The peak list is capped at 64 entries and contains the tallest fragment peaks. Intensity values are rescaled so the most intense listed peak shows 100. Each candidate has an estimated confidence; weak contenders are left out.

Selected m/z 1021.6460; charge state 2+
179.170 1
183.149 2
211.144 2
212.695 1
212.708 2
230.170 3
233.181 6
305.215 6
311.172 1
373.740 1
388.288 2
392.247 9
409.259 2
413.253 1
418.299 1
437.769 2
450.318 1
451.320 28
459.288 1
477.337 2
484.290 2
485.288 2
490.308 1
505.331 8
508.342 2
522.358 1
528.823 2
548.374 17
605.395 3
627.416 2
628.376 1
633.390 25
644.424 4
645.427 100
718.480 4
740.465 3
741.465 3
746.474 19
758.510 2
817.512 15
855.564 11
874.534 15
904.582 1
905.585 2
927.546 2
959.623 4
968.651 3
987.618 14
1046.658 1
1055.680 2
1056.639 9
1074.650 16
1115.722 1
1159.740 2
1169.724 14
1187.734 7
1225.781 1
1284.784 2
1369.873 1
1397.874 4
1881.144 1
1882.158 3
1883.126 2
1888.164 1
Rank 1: (tmtpro)-SLQIAGLSLPLPPK(tmtpro) - 99%
Elemental formula: C83[13C]14H166N18[15N]4O24; Precursor error: -1.1 ppm; Explained intensity: 85%; Bond coverage: 13 of 13; Protein's organism: Homo sapiens; Peptide ends: one end was not made by the enzyme
Fragment assignments: int. LP-CO = 183.149, int. LP = 211.144, cleaved tag = 305.215, b1 = 392.247, y1 = 451.320, a2 = 477.337, b2 = 505.331, y2 = 548.374, a3 = 605.395, y3-H2O = 627.416, b3 = 633.390, y3 = 645.427, a4 = 718.480, b4 = 746.474, y4 = 758.510, b5 = 817.512, y5 = 855.564, b6 = 874.534, a7 = 959.623, y6 = 968.651, b7 = 987.618, a8 = 1046.658, y7 = 1055.680, b8-H2O = 1056.639, b8 = 1074.650, a9 = 1159.740, b9-H2O = 1169.724, b9 = 1187.734, y9 = 1225.781, b10 = 1284.784, a11 = 1369.873, b11 = 1397.874

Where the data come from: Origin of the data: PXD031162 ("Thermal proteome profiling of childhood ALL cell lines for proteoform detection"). The analysed material came from Homo sapiens. Cells heated 3 min at 8 temperatures (41–63 °C), freeze-thaw lysis, soluble fraction digested with Lys-C/trypsin, TMTpro 16-plex labeled (two cell lines per set), HiRIEF fractionation (pI 3-10), nanoLC C18 on Q Exactive HF, DDA top5 HCD. The sample: material: cells; health: childhood B cell precursor acute lymphoblastic leukemia; extract: soluble protein after heat treatment; fraction: 56. The protease used was trypsin. The instrument was Q Exactive HF, and the fragmentation method was HCD.